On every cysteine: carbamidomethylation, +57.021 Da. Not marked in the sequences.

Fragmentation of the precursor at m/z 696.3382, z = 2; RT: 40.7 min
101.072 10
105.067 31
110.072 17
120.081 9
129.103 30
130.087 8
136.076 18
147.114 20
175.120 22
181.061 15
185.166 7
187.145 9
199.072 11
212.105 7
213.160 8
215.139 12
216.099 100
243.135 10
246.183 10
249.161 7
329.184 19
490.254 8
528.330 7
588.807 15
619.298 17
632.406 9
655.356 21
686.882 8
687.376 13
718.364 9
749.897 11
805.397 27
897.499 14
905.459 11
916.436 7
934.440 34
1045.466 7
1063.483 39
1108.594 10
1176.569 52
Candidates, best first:
* SQLEESVEEDVK (very strong, 99%)
Monoisotopic mass: 1390.6464 Da | Backbone bonds with an ion: 9 of 11 | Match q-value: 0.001
Marked peaks: 101.072: immonium Q, 129.103: y(1)-H2O, 130.087: y(1)-NH3, 147.114: y(1), 199.072: b(2)-NH3, 215.139: int LE-CO, 216.099: b(2), 243.135: int LE, 246.183: y(2), 329.184: b(3), 490.254: y(4), 619.298: y(5), 718.364: y(6), 805.397: y(7), 916.436: y(8)-H2O, 934.440: y(8), 1045.466: y(9)-H2O, 1063.483: y(9), 1176.569: y(10)

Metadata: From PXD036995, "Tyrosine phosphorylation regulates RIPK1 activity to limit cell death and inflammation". The sample was prepared from Homo sapiens. The sample: strain: HEK293T; material: cells; genotype: overexpression of Flag-tagged human RIPK1; treatment: anti-Flag pull-down of Flag-RIPK1; extract: anti-Flag immunoprecipitate, in-gel tryptic digest. Peptides were generated by digestion with trypsin. Mass spectrometer: Orbitrap Fusion. Fragmentation method: HCD.